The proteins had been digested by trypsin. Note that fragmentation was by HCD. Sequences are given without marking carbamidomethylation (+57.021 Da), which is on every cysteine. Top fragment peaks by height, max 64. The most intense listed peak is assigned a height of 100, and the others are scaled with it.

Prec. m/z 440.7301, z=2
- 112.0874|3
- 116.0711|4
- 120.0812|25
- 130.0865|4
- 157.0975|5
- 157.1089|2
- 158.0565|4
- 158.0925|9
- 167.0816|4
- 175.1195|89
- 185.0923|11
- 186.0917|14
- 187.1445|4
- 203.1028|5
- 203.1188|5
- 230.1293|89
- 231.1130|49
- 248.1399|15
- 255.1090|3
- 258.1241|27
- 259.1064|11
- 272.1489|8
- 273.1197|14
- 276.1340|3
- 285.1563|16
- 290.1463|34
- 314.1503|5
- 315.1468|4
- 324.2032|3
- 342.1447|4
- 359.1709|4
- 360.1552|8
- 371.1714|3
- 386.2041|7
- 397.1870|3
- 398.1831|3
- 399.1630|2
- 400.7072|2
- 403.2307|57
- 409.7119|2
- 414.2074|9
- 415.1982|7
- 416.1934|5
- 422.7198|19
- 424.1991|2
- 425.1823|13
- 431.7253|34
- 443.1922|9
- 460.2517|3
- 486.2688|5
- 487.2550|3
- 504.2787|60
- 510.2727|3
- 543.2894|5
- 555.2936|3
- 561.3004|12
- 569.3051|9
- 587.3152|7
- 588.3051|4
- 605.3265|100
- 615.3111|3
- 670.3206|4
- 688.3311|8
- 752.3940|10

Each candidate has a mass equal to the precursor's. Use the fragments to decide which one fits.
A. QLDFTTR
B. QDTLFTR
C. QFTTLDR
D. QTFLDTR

The answer is QFTTLDR, option C. Matched ions (b and y): 2 for A, 2 for B, 7 for C and 3 for D.

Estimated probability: 0.99
Fragment annotation:
- y1, 175.1195
- y2, 290.1463
- y3, 403.2307
- y4, 504.2787
- y5, 605.3265
- y6, 752.3940
- b2, 276.1340
- y1-18, 157.1089
- y1-17, 158.0925
- y2-17, 273.1197
- y3-17, 386.2041
- y4-18, 486.2688
- y4-17, 487.2550
- y5-18, 587.3152
- y5-17, 588.3051
- b2-18, 258.1241
- b2-17, 259.1064
- b3-18, 359.1709
- b3-17, 360.1552
- b6-18, 688.3311
- a2, 248.1399
- prec-18(2+), 431.7253
- int. TT-18, 185.0923
- int. TT, 203.1028
- imm R-17, 112.0874
- imm F, 120.0812